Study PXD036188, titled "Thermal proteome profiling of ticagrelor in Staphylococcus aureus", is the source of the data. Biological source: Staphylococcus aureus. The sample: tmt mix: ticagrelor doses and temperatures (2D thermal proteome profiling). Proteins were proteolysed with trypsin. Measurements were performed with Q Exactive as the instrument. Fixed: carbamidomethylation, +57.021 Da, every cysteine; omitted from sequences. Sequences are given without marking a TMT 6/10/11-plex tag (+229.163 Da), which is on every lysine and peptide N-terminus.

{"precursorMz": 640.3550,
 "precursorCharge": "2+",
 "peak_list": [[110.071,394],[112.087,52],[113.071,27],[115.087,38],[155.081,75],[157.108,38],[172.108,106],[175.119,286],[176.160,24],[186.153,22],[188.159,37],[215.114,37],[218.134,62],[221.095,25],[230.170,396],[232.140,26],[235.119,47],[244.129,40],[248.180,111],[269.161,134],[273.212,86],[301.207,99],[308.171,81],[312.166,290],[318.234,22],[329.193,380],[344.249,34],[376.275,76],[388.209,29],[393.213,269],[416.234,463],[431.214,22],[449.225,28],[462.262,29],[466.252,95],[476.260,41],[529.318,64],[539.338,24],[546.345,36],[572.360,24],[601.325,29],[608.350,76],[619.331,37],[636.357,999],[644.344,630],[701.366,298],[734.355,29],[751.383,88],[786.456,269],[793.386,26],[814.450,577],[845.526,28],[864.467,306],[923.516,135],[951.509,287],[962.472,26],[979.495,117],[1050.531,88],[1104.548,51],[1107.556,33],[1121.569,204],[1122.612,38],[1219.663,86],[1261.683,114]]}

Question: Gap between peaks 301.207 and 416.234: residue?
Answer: A residue mass of 115.027, that of aspartate (D), matches the observed gap of 115.027.

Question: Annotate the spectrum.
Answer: 175.119 y1 | 232.140 y2 | 329.193 y3 | 466.252 y4 | 636.357 y6 | 751.383 y7 | 864.467 y8 | 979.495 y9 | 301.207 b1 | 416.234 b2 | 529.318 b3 | 644.344 b4 | 701.366 b5 | 814.450 b6 | 951.509 b7 | 476.260 b7(2+) | 157.108 y1-H2O | 215.114 y2-NH3 | 312.166 y3-NH3 | 449.225 y4-NH3 | 619.331 y6-NH3 | 734.355 y7-NH3 | 962.472 y9-NH3 | 273.212 a1 | 786.456 a6 | 923.516 a7 | 155.081 internal PG | 235.119 internal HP | 308.171 internal GLH | 110.071 H immonium | 112.087 R-NH3 immonium | 230.170 cleaved tag

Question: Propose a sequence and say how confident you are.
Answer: ADIDGLHPGR (prob. 90%)

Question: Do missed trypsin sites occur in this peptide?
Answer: No missed cleavages.

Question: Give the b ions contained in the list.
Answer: b1, b2, b3, b4, b5, b6 and b7.